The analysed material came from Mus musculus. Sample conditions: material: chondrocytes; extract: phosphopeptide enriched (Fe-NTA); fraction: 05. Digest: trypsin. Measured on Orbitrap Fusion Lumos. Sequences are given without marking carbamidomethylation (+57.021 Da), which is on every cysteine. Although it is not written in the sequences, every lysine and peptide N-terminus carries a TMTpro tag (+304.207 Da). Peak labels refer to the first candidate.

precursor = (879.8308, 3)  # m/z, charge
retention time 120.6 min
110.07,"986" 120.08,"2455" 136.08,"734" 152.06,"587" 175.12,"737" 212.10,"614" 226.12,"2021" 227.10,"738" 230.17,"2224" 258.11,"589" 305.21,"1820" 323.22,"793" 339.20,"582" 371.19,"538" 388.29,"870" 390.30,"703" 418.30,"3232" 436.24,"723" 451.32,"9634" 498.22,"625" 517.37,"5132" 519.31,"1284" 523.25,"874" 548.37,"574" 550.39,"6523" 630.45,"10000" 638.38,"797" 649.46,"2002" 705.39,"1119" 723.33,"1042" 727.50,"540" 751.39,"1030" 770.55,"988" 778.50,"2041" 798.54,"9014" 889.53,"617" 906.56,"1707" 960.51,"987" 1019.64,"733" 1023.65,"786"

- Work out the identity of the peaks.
  451.32 y1 | 550.39 y2 | 649.46 y3 | 778.50 y4 | 906.56 y5 | 1019.64 y6 | 418.30 b1 | 517.37 b2 | 630.45 b3 | 727.50 b4 | 798.54 b5 | 1023.65 b7 | 889.53 y5-NH3 | 390.30 a1 | 770.55 a5 | 226.12 internal PQ | 258.11 internal QE | 339.20 internal PQI | 371.19 internal ELQ | 305.21 tag ion

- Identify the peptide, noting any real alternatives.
  LVLPAPQIS(ph)DAELQEVVK [0.99]

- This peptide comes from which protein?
  Cell division cycle 5-like protein (Cdc5l, Q6A068), residues 295 to 312 (other genes whose proteins hold it: 5).

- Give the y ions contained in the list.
  y1, y2, y3, y4, y5 and y6.

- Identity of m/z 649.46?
  The ion y3 gives the peak at m/z 649.46; it corresponds to the last 3 residues (VVK), charge 1+.

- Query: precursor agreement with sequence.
  A theoretical m/z of 879.8302 puts the error at +0.7 ppm.